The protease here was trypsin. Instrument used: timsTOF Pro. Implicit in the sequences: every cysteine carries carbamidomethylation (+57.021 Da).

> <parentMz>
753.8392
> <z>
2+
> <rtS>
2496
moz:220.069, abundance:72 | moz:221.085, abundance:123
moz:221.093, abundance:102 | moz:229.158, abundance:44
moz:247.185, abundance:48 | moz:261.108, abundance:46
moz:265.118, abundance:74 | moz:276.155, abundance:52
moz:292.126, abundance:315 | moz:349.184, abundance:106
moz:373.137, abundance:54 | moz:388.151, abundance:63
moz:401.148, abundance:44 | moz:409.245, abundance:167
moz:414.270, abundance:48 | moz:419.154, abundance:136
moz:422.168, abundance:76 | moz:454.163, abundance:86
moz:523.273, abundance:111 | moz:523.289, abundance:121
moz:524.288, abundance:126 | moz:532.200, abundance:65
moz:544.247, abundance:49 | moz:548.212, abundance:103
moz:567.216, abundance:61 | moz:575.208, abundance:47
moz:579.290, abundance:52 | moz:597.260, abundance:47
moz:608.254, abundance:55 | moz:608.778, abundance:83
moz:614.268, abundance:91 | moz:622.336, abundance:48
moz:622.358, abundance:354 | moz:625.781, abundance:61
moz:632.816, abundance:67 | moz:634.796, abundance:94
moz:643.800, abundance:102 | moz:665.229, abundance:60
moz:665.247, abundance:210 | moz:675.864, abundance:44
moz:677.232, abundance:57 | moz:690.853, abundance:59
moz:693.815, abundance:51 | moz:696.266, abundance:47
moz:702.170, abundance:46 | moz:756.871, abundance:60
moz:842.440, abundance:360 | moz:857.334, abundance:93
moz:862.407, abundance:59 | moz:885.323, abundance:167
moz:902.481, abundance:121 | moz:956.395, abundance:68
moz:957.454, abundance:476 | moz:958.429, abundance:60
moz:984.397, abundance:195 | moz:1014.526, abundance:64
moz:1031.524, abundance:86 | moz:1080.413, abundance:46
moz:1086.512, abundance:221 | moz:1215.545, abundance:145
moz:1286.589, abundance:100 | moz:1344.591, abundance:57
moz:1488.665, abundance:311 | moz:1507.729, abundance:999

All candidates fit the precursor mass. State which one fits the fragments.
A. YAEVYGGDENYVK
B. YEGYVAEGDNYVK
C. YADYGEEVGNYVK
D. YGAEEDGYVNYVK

It's D: YGAEEDGYVNYVK. Matches among the b and y ions: 3 for A, 3 for B, 3 for C and 13 for D.

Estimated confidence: very high
Assignments: 409.25 = y3 | 523.29 = y4 | 622.36 = y5 | 842.44 = y7 | 1086.51 = y9 | 1215.55 = y10 | 1286.59 = y11 | 643.80 = y11^2 | 221.09 = b2 | 292.13 = b3 | 665.25 = b6 | 885.32 = b8 | 984.40 = b9 | 229.16 = y2-NH3 | 634.80 = y11-H2O^2 | 532.20 = b5-H2O | 857.33 = a8 | 956.40 = a9